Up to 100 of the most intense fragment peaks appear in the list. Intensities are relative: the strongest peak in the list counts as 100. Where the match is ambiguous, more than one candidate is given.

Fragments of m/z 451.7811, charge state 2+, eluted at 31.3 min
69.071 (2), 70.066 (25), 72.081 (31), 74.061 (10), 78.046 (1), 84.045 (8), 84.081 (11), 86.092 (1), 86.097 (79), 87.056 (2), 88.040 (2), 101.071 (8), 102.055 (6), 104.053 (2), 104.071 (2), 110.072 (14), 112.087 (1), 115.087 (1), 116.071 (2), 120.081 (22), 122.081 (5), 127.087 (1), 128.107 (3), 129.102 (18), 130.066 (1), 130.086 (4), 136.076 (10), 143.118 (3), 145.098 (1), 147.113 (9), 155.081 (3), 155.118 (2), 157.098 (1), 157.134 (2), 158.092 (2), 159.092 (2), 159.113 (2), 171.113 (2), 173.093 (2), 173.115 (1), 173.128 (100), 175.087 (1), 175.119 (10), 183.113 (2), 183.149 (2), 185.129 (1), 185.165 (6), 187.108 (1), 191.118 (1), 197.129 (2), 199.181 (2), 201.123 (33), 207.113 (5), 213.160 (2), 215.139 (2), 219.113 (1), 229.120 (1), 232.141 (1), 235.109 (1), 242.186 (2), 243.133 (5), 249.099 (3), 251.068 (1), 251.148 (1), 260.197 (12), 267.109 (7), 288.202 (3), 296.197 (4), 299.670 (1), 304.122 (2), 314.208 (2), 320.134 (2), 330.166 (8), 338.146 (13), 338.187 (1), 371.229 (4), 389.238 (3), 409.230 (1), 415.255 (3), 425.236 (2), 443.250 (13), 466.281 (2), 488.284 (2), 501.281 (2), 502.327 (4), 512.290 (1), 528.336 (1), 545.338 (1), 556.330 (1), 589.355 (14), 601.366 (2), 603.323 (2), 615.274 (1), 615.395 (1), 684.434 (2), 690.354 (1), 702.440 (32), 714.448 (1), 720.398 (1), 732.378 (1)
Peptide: TVISLEIK - high, 99%
Modified residues: none; Monoisotopic mass: 901.5484 Da; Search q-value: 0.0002
Peak labels: 72.081 [immonium V], 74.061 [a1], 84.045 [immonium E-H2O], 84.081 [immonium K-NH3], 86.097 [immonium L/I], 102.055 [immonium E], 129.102 [y1-H2O], 130.086 [y1-NH3], 147.113 [y1], 173.128 [a2], 183.113 [b2-H2O], 185.165 [VI-CO internal], 201.123 [b2], 213.160 [VI internal], 215.139 [LE-CO internal], 242.186 [y2-H2O], 243.133 [LE internal], 260.197 [y2], 296.197 [b3-H2O], 314.208 [b3], 330.166 [SLE internal], 371.229 [y3-H2O], 389.238 [y3], 443.250 [ISLE internal], 502.327 [y4], 589.355 [y5], 684.434 [y6-H2O], 702.440 [y6]

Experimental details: The sample analysed here came from Pocillopora acuta. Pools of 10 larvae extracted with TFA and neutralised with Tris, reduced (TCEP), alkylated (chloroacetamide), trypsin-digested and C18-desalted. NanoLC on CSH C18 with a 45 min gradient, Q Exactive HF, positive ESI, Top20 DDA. Protein digestion was performed with trypsin. The instrument was Q Exactive HF, and the fragmentation method was HCD.